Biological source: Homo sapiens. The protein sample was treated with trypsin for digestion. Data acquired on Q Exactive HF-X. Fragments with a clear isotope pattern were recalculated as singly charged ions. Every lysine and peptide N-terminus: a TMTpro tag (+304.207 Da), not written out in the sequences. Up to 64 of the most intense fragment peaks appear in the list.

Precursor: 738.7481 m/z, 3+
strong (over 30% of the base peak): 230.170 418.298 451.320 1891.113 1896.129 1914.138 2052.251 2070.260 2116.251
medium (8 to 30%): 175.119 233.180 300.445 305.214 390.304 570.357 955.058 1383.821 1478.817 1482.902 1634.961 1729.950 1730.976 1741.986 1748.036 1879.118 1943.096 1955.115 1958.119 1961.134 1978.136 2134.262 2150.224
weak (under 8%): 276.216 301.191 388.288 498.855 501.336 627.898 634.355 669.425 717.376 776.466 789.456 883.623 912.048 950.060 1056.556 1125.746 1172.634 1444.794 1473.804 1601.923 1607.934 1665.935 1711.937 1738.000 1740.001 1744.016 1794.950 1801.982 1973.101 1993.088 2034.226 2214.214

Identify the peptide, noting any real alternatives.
{"LM(+15.99)S(+79.97)VEEELKK": "near certain"}

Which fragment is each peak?
305.21 is whole tag, 390.30 is a1, 418.30 is b1, 451.32 is y1, 498.86 is y3++, 501.34 is b2-CH4SO, 627.90 is y5++, 634.36 is b3-H3PO4, 776.47 is y8-H3PO4++, 883.62 is y2, 1125.75 is y4, 1383.82 is y6, 1482.90 is y7, 1665.94 is b9-H3PO4, 2214.21 is precursor